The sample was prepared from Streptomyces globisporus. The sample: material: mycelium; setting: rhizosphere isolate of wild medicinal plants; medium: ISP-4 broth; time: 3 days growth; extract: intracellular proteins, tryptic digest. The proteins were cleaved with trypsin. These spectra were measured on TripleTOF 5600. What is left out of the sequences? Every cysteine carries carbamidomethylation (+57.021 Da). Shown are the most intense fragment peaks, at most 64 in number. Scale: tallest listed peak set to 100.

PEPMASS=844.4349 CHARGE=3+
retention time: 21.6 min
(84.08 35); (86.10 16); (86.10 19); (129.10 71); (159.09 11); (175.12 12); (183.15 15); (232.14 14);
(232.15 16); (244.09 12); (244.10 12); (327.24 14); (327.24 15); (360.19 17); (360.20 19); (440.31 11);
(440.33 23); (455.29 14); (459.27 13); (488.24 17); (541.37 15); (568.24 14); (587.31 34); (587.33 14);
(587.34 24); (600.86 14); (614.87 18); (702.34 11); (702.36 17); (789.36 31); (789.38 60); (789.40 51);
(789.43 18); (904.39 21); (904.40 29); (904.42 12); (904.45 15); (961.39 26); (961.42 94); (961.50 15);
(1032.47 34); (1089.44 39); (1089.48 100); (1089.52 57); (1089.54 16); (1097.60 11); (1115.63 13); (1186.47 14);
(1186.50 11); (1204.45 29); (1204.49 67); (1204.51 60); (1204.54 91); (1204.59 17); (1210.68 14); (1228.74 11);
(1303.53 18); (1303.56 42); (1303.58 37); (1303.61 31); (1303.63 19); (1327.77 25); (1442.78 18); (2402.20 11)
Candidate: KVVITKDETTIVDGAGDSDQVQGR
How sure: secure
Modifications: none; Matched intensity: 39%; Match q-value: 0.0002; Measured neutral mass: 2530.283 Da; Order not shown by the fragments: K1-V3, K6-T10, G23-R24
Ions assigned:
(84.08 35) none; (86.10 16) imm(L/I); (86.10 19) none; (129.10 71) none; (159.09 11) none; (175.12 12) none; (183.15 15) none; (232.14 14) y2;
(232.15 16) none; (244.09 12) DGA internal; (244.10 12) none; (327.24 14) b3; (327.24 15) none; (360.19 17) none; (360.20 19) y3; (440.31 11) none;
(440.33 23) b4; (455.29 14) none; (459.27 13) y4; (488.24 17) none; (541.37 15) b5; (568.24 14) none; (587.31 34) none; (587.33 14) y5;
(587.34 24) none; (600.86 14) none; (614.87 18) b11^2+; (702.34 11) none; (702.36 17) y6; (789.36 31) none; (789.38 60) y7; (789.40 51) none;
(789.43 18) none; (904.39 21) none; (904.40 29) y8; (904.42 12) none; (904.45 15) none; (961.39 26) none; (961.42 94) y9; (961.50 15) none;
(1032.47 34) y10; (1089.44 39) none; (1089.48 100) y11; (1089.52 57) none; (1089.54 16) none; (1097.60 11) b10-H2O; (1115.63 13) b10; (1186.47 14) none;
(1186.50 11) y12-H2O; (1204.45 29) none; (1204.49 67) none; (1204.51 60) y12; (1204.54 91) none; (1204.59 17) none; (1210.68 14) none; (1228.74 11) none;
(1303.53 18) none; (1303.56 42) none; (1303.58 37) y13; (1303.61 31) none; (1303.63 19) none; (1327.77 25) b12; (1442.78 18) b13; (2402.20 11) none